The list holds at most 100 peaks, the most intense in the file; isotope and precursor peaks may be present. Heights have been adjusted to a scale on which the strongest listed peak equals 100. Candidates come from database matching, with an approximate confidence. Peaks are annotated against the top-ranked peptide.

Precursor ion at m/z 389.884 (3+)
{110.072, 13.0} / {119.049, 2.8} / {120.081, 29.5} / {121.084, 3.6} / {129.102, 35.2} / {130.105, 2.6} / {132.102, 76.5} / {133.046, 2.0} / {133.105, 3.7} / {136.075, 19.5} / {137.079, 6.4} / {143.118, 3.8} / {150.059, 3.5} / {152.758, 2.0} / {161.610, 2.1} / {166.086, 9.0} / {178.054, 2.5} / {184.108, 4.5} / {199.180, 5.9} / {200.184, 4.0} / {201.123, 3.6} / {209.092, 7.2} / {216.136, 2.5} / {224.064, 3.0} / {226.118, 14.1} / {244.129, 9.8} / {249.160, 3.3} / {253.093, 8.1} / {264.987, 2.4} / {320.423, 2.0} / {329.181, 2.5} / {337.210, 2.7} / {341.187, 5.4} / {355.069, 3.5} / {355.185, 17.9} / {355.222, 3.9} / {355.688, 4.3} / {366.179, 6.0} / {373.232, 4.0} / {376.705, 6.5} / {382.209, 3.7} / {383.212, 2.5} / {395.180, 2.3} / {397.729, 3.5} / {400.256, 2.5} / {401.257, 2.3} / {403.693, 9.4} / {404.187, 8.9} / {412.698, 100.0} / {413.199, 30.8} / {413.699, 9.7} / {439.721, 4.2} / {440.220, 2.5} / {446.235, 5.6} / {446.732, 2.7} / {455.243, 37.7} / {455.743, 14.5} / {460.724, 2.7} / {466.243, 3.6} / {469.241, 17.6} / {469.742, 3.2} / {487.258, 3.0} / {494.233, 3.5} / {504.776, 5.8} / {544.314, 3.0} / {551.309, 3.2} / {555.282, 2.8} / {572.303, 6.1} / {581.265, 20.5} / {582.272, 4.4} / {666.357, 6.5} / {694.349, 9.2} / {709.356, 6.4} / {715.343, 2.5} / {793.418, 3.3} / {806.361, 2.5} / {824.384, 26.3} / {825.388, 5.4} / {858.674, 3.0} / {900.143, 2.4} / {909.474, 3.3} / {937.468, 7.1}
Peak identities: 132.102 [y1] | 244.129 [b2] | 166.086 [b3++] | 572.303 [b5] | 709.356 [b6] | 355.185 [b6++] | 824.384 [b7] | 412.698 [b7++] | 937.468 [b8] | 469.241 [b8++] | 226.118 [b2-H2O] | 555.282 [b5-NH3] | 403.693 [b7-H2O++] | 404.187 [b7-NH3++] | 460.724 [b8-NH3++] | 216.136 [a2] | 909.474 [a8] | 253.093 [internal HD] | 329.181 [internal SQI] | 366.179 [internal IHD] | 466.243 [internal SQIH] | 494.233 [internal QIHD] | 110.072 [Imm-H] | 133.105 [y1 isotope] | 355.688 [b6++ isotope] | 413.199 [b7++ isotope] | 413.699 [b7++ 2nd isotope] | 469.742 [b8++ isotope] | 825.388 [b7 isotope]
Shortlist:
- DKSQIHDIVL (98%)
Modified residues: none | Monoisotopic mass: 1166.6295 Da | Backbone bonds with an ion: 7 of 9 | Protein: Heat shock cognate 71 kDa protein (HSPA8, P11142) | Order taken from the database: D1-K2, Q4-I5

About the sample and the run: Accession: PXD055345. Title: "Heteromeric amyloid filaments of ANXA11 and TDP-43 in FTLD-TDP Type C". In terms of species, the sample is from Homo sapiens. The enzyme used for digestion was chymotrypsin. Spectra from Q Exactive Plus, fragmentation method HCD.